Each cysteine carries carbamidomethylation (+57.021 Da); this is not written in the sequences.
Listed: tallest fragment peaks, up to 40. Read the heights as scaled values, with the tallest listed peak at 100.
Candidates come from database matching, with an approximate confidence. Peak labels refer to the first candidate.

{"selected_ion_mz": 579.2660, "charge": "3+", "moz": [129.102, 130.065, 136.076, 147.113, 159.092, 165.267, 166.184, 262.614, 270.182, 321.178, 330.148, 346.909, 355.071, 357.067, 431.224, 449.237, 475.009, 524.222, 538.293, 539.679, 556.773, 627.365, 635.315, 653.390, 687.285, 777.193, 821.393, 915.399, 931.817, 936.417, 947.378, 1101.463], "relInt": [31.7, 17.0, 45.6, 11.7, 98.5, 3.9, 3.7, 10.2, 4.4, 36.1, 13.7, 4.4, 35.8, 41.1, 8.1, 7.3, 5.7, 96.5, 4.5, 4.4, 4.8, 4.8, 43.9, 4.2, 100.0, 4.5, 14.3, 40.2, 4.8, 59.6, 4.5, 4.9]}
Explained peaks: 147.11 y1; 321.18 y3; 449.24 y4; 635.32 y5; 821.39 y6; 936.42 y7; 524.22 b4; 262.61 b4^2+; 687.29 b5; 915.40 b7; 129.10 y1-H2O; 431.22 y4-H2O; 136.08 imm. Y; 159.09 imm. W
Shortlist:
1. RHDDYIDWWQSSK (very strong, 99%)
PTMs: none | Molecular formula: C78H106N22O24 | Calculated monoisotopic mass: 1734.7750 Da | Share of listed intensity explained: 78% | Backbone bonds with an ion: 8 of 12 | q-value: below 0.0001 | Species: Nitrososphaera viennensis

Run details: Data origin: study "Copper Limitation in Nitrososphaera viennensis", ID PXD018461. The biological source of the sample is Nitrososphaera viennensis EN76. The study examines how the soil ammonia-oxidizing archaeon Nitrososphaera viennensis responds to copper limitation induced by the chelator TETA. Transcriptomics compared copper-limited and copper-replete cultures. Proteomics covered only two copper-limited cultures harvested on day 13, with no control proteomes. Sample details: strain: EN76; material: cells; treatment: copper limitation (TETA chelator); time: 13 days; extract: TRIzol protein extract. Digestion protease: trypsin. Instrument used: Q Exactive Plus. The peak lists were processed by MaxQuant, which moves fragments of known charge to their 1+ m/z.